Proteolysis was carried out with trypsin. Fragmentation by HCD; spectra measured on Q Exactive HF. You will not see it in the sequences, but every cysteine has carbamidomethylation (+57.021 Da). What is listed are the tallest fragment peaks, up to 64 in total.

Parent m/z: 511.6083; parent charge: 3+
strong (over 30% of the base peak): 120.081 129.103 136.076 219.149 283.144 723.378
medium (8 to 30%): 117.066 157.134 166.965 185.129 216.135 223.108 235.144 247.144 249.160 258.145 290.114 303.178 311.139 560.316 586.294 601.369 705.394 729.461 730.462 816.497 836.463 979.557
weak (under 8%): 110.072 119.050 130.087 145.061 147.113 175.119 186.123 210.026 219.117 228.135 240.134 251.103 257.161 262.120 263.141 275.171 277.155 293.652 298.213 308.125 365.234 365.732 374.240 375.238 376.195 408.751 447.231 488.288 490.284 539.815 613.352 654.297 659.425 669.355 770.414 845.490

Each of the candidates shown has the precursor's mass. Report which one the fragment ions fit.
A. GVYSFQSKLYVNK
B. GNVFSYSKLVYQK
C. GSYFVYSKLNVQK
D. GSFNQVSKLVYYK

Candidate C. The b and y ion matches total 3 for A, 2 for B, 15 for C and 2 for D.

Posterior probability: 0.99
Annotation: 117.066 = a2 | 120.081 = imm(F) | 129.103 = y1-H2O | 130.087 = y1-NH3 | 136.076 = imm(Y) | 145.061 = b2 | 147.113 = y1 | 216.135 = internal SK | 219.149 = internal FV-CO | 223.108 = internal SY-CO | 228.135 = internal LN | 235.144 = internal VY-CO | 247.144 = internal FV | 251.103 = internal SY | 257.161 = y2-H2O | 258.145 = y2-NH3 | 263.141 = internal VY | 275.171 = y2 | 283.144 = internal YF-CO | 290.114 = b3-H2O | 308.125 = b3 | 311.139 = internal YF | 365.234 = y6^2 | 374.240 = y3 | 408.751 = y7^2 | 488.288 = y4 | 490.284 = y8^2 | 539.815 = y9^2 | 601.369 = y5 | 613.352 = y10^2 | 729.461 = y6 | 816.497 = y7 | 979.557 = y8